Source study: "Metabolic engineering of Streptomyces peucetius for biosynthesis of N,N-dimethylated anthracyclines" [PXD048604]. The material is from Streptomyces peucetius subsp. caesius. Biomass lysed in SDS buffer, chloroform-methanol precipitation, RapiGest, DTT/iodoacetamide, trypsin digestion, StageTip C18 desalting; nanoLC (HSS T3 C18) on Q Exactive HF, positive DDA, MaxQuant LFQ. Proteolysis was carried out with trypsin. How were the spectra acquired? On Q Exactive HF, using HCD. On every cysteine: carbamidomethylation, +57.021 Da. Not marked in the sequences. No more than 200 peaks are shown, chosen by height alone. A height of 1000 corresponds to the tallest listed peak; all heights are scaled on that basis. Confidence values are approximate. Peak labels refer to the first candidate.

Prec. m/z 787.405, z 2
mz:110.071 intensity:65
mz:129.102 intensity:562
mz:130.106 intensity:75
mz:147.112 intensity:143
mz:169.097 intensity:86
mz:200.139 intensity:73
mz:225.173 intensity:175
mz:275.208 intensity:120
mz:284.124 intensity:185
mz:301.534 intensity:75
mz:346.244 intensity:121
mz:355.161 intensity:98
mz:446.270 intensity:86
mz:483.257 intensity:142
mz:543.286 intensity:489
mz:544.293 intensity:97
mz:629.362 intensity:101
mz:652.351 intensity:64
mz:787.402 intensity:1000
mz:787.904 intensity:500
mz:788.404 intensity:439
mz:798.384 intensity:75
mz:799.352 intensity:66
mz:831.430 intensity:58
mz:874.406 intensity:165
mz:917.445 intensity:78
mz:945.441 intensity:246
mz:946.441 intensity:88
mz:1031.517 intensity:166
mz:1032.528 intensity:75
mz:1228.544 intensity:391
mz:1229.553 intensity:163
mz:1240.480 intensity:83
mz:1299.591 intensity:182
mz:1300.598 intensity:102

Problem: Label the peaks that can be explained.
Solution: y1 +K at 147.112 | y2 +K at 275.208 | y3 +A at 346.244 | y6 +PAD at 629.362 | y8 +MA at 831.430 | y10 +AE at 1031.517 | b5 at 543.286 | b8 +AEM at 874.406 | b9 +A at 945.441 | b13 at 1299.591 | y1-H2O at 129.102 | a9 at 917.445 | precursor++ at 787.402 | int. AP at 169.097 | int. AK at 200.139 | int. PAD at 284.124 | int. APAD at 355.161 | int. PADAK at 483.257 | y1-H2O M+1 at 130.106 | b5 M+1 at 544.293 | precursor++ M+1 at 787.904 | precursor++ M+2 at 788.404 | b9 M+1 at 946.441 | y10 M+1 at 1032.528 | b13 M+1 at 1300.598

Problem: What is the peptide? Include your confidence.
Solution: RLTGN(deam)AEMAPADAKK
Confidence: confident

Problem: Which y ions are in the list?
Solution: y1, y2, y3, y6, y8 and y10.